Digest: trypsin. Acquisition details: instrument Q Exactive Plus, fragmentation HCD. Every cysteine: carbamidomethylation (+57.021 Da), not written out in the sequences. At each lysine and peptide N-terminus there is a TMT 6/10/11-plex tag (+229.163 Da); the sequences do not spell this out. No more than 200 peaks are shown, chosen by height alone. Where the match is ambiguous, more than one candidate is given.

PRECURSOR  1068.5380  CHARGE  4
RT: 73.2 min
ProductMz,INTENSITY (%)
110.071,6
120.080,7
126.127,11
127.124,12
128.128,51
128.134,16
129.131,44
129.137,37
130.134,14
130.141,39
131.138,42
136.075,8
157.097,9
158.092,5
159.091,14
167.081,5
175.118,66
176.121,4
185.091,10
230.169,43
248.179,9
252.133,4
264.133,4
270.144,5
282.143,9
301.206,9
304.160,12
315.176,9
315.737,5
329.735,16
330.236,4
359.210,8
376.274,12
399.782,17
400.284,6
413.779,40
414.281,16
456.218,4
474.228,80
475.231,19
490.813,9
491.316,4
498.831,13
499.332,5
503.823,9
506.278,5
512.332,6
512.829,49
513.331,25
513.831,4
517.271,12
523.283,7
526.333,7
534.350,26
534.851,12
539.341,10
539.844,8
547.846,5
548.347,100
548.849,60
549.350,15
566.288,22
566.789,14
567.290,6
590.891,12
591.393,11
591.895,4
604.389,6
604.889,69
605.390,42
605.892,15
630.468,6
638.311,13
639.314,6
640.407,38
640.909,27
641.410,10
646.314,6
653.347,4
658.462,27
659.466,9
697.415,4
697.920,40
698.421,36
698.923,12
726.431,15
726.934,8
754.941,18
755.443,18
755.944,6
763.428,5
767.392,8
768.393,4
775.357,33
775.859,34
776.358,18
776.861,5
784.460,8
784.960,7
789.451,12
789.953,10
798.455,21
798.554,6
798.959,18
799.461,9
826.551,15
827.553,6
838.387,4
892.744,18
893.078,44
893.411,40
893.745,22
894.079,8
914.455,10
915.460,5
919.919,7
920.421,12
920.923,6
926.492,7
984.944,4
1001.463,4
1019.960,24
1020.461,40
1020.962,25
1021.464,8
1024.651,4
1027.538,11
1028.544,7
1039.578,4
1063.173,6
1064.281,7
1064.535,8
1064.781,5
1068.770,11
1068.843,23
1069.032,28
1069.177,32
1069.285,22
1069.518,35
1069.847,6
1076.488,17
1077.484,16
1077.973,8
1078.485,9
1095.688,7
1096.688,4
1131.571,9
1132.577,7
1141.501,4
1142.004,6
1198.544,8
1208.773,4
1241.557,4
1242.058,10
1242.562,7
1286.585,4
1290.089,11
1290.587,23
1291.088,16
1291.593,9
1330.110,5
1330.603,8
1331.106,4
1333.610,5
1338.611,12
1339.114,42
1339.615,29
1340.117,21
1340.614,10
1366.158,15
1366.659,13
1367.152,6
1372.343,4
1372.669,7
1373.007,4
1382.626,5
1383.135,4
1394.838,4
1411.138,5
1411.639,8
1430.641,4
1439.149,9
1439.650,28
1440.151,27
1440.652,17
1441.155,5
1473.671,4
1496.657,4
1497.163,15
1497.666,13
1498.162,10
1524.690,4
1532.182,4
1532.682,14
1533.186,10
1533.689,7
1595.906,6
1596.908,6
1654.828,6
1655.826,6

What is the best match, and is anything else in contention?
AKPAPTALAN[Deamidated]GGSPPSLQDAEWYWGDISREEVNER
ID confidence: near certain
Lower-ranked matches: nothing close

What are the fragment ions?
175.118 -> y1, 304.160 -> y2, 517.271 -> y4, 646.314 -> y5, 775.357 -> y6, 1131.571 -> y9, 566.288 -> y9^2+, 919.919 -> y14^2+, 1019.960 -> y16^2+, 1141.501 -> y18^2+, 1241.557 -> y20^2+, 1290.089 -> y21^2+, 1338.611 -> y22^2+, 892.744 -> y22^3+, 1439.149 -> y25^2+, 1496.657 -> y26^2+, 1532.182 -> y27^2+, 301.206 -> b1, 658.462 -> b2, 329.735 -> b2^2+, 826.551 -> b4, 413.779 -> b4^2+, 1024.651 -> b6, 512.829 -> b6^2+, 1095.688 -> b7, 548.347 -> b7^2+, 1208.773 -> b8, 604.889 -> b8^2+, 640.407 -> b9^2+, 1394.838 -> b10, 697.920 -> b10^2+, 726.431 -> b11^2+, 754.941 -> b12^2+, 1595.906 -> b13, 798.455 -> b13^2+, 158.092 -> y1-NH3, 1001.463 -> y8-NH3, 1286.585 -> y11-NH3, 1330.110 -> y22-NH3^2+, 1430.641 -> y25-NH3^2+, 503.823 -> b6-H2O^2+, 539.341 -> b7-H2O^2+, 789.451 -> b13-H2O^2+, 630.468 -> a2, 798.554 -> a4, 1064.281 -> prec-NH3^4+, 157.097 -> int(SP-CO), 167.081 -> int(SP-H2O), 185.091 -> int(SP), 252.133 -> int(APT-H2O), 264.133 -> int(SPP-H2O), 270.144 -> int(APT), 282.143 -> int(SPP), 523.283 -> int(PPSLQ), 638.311 -> int(PPSLQD), 136.075 -> imm(Y), 159.091 -> imm(W), 230.169 -> whole tag, 126.127 -> tag reporter, 127.124 -> tag reporter, 128.128 -> tag reporter, 128.134 -> tag reporter, 129.131 -> tag reporter, 129.137 -> tag reporter, 130.134 -> tag reporter, 130.141 -> tag reporter, 131.138 -> tag reporter, 176.121 -> y1 M+1, 330.236 -> b2^2+ M+1, 414.281 -> b4^2+ M+1, 513.331 -> b6^2+ M+1, 513.831 -> b6^2+ M+2, 539.844 -> b7-H2O^2+ M+1, 548.849 -> b7^2+ M+1, 549.350 -> b7^2+ M+2, 566.789 -> y9^2+ M+1, 567.290 -> y9^2+ M+2, 605.390 -> b8^2+ M+1, 605.892 -> b8^2+ M+2, 639.314 -> int(PPSLQD) M+1, 640.909 -> b9^2+ M+1, 641.410 -> b9^2+ M+2, 659.466 -> b2 M+1, 698.421 -> b10^2+ M+1, 698.923 -> b10^2+ M+2, 726.934 -> b11^2+ M+1, 755.443 -> b12^2+ M+1, 755.944 -> b12^2+ M+2, 776.358 -> y6 M+1, 789.953 -> b13-H2O^2+ M+1, 798.959 -> b13^2+ M+1, 799.461 -> b13^2+ M+2, 827.553 -> b4 M+1, 893.078 -> y22^3+ M+1, 893.411 -> y22^3+ M+2, 893.745 -> y22^3+ M+3, 920.421 -> y14^2+ M+1, 920.923 -> y14^2+ M+2, 1020.461 -> y16^2+ M+1, 1020.962 -> y16^2+ M+2, 1021.464 -> y16^2+ M+3, 1064.535 -> prec-NH3^4+ M+1, 1064.781 -> prec-NH3^4+ M+2, 1096.688 -> b7 M+1, 1132.577 -> y9 M+1, 1142.004 -> y18^2+ M+1, 1242.058 -> y20^2+ M+1, 1242.562 -> y20^2+ M+2, 1290.587 -> y21^2+ M+1, 1291.088 -> y21^2+ M+2, 1291.593 -> y21^2+ M+3, 1330.603 -> y22-NH3^2+ M+1, 1331.106 -> y22-NH3^2+ M+2, 1439.650 -> y25^2+ M+1, 1440.151 -> y25^2+ M+2, 1440.652 -> y25^2+ M+3, 1596.908 -> b13 M+1

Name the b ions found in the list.
b1, b2, b4, b6, b7, b8, b9, b10, b11, b12 and b13.